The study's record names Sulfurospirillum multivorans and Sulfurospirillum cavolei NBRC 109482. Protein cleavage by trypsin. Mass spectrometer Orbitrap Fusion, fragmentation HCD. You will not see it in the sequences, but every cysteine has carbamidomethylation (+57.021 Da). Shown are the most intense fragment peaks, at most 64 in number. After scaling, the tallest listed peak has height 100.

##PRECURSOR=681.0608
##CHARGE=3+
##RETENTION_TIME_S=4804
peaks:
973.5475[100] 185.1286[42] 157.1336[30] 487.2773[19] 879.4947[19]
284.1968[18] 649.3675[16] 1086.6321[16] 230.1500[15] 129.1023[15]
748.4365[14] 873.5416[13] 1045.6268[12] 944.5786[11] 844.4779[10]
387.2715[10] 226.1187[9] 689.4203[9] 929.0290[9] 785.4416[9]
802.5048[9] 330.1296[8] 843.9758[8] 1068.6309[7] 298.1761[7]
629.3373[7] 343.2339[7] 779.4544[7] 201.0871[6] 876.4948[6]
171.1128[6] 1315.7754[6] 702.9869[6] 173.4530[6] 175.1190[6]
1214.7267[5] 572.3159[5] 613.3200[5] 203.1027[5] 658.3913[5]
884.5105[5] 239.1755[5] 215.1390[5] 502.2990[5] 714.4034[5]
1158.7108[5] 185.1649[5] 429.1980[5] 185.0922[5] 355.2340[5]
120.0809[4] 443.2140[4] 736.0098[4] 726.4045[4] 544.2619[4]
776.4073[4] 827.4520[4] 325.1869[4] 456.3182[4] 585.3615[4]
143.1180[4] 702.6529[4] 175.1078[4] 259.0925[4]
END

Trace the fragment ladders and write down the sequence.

The precursor has m/z 681.0608 and charge 3+, which gives a neutral mass of 2040.161 Da.

y series, C-terminal residue first, counted from water plus a proton (19.018):
y1 175.1190: +156.1012 = R
y3 387.2715: +212.1525 = a gap, perhaps L/I + V
y4 502.2990: +115.0275 = D
y5 649.3675: +147.0685 = F
y6 748.4365: +99.0690 = V
y7 876.4948: +128.0583 = Q
y8 973.5475: +97.0527 = P
y9 1086.6321: +113.0846 = L/I
y10 1214.7267: +128.0946 = K
y11 1315.7754: +101.0487 = T
Step from the last y ion to MH+: 725.39 = a gap that this step does not resolve

We read the b series from the N-terminus, starting from a proton (1.007):
b2 185.1286: +184.1213 = a gap, perhaps A + L/I
b3 284.1968: +99.0682 = V
b4 355.2340: +71.0372 = A
b6 613.3200: +258.0860 = perhaps E + E
b7 726.4045: +113.0845 = L/I
b8 827.4520: +101.0475 = T
b10 1068.6309: +241.1789 = a gap, perhaps K + L/I

These singly charged ions give only part of the sequence: <gap 184.1213>VA<gap 258.0860>LTKLPQVFD<gap 212.1525>R. Leu and Ile weigh the same, so both are written L.

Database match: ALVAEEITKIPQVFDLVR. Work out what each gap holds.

The gap of 184.1213 is AL, calculated 184.121.
The gap of 258.0860 is EE, calculated 258.085.
The gap of 212.1525 is LV, calculated 212.152.
Total: 2040.162 Da calculated, 2040.161 Da from the precursor.

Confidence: 99%
Identified fragments:
175.1190	y1 +R
387.2715	y3 +LV
502.2990	y4 +D
649.3675	y5 +F
325.1869	y5^2+
748.4365	y6 +V
876.4948	y7 +Q
973.5475	y8 +P
487.2773	y8^2+
1086.6321	y9 +I
1214.7267	y10 +K
1315.7754	y11 +T
658.3913	y11^2+
779.4544	y13^2+ +EI
843.9758	y14^2+ +E
879.4947	y15^2+ +A
929.0290	y16^2+ +V
185.1286	b2 +AL
284.1968	b3 +V
355.2340	b4 +A
613.3200	b6 +EE
726.4045	b7 +I
827.4520	b8 +T
1068.6309	b10 +KI
157.1336	a2
143.1180	internal-VA-28
171.1128	internal-VA
201.0871	internal-AE
215.1390	internal-IT
226.1187	internal-PQ
230.1500	internal-TK
259.0925	internal-EE
330.1296	internal-AEE
343.2339	internal-ITK
429.1980	internal-VAEE
443.2140	internal-AEEI
456.3182	internal-ITKI
120.0809	imm(F)
844.4779	y14^2+ iso1
Apparently also in the isolation window: TTLTAAISAVLATK, charge 2, m/z 680.91; its peaks: b2 203.1027, y7 689.4203, y8 802.5048, y9 873.5416, y10 944.5786, y11 1045.6268, y12 1158.7108